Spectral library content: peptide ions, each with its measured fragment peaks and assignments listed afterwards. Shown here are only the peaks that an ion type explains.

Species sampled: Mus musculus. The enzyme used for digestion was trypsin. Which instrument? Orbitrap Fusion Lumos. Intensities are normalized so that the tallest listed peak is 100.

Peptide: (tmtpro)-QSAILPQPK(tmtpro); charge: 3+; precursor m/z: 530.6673
198.1234 (I=8) = internal PQ-CO
226.1183 (I=21) = internal PQ
305.2141 (I=9) = tag ion
405.2776 (I=2) = a1
433.2727 (I=12) = b1
451.3194 (I=30) = y1
502.2942 (I=10) = b2-H2O
520.3044 (I=18) = b2
548.3722 (I=100) = y2
563.3467 (I=12) = a3
573.3309 (I=10) = b3-H2O
591.3415 (I=66) = b3
658.4199 (I=6) = y3-H2O
659.4041 (I=6) = y3-NH3
676.4305 (I=12) = y3
704.4253 (I=55) = b4
756.4567 (I=2) = y4-NH3
773.4828 (I=9) = y4
789.5144 (I=3) = a5
817.5086 (I=16) = b5
Confidence: 0.99

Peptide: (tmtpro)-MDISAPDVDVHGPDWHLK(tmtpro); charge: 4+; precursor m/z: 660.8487
110.0708 (I=46) = H immonium
159.0910 (I=11) = W immonium
213.0862 (I=33) = internal PD
305.2135 (I=24) = tag ion
351.2339 (I=15) = y3++
407.1664 (I=12) = internal HGPD
427.1817 (I=26) = internal PDVD
436.2539 (I=17) = b1
451.3189 (I=100) = y1
551.2806 (I=81) = b2
564.4028 (I=61) = y2
663.3115 (I=9) = internal PDVDVH
664.3644 (I=33) = b3
701.4616 (I=23) = y3
723.4025 (I=9) = a4
733.3865 (I=32) = b4-H2O
751.3963 (I=44) = b4
804.4232 (I=11) = b5-H2O
822.4331 (I=33) = b5
887.5399 (I=9) = y4
1156.6411 (I=46) = y7
1248.6082 (I=14) = b9
1293.7001 (I=29) = y8
1392.7671 (I=10) = y9
Confidence: 0.99

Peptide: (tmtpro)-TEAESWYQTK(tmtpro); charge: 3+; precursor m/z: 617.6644
136.0755 (I=84) = Y immonium
159.0914 (I=100) = W immonium
305.2141 (I=23) = tag ion
406.2618 (I=15) = b1
451.3196 (I=80) = y1
535.3044 (I=37) = b2
552.3673 (I=67) = y2
606.3414 (I=43) = b3
662.4152 (I=19) = y3-H2O
663.3994 (I=24) = y3-NH3
680.4255 (I=26) = y3
707.3885 (I=11) = a4
735.3837 (I=73) = b4
794.4211 (I=15) = a5
804.4049 (I=66) = b5-H2O
822.4154 (I=93) = b5
843.4880 (I=12) = y4
980.4996 (I=21) = a6
990.4835 (I=18) = b6-H2O
1008.4943 (I=13) = b6
Confidence: 0.99

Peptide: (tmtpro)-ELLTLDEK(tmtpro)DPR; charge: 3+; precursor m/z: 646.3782
158.0921 (I=3) = y1-NH3
175.1187 (I=20) = y1
254.1605 (I=4) = y2-H2O
255.1447 (I=7) = y2-NH3
272.1713 (I=100) = y2
305.2139 (I=8) = tag ion
434.2563 (I=8) = b1
547.3386 (I=8) = b2
660.4235 (I=6) = b3
677.3777 (I=5) = internal DEK(tmtpro)
761.4703 (I=4) = b4
989.5800 (I=5) = b6
1118.6155 (I=3) = b7
1665.9504 (I=16) = b9
Confidence: 0.99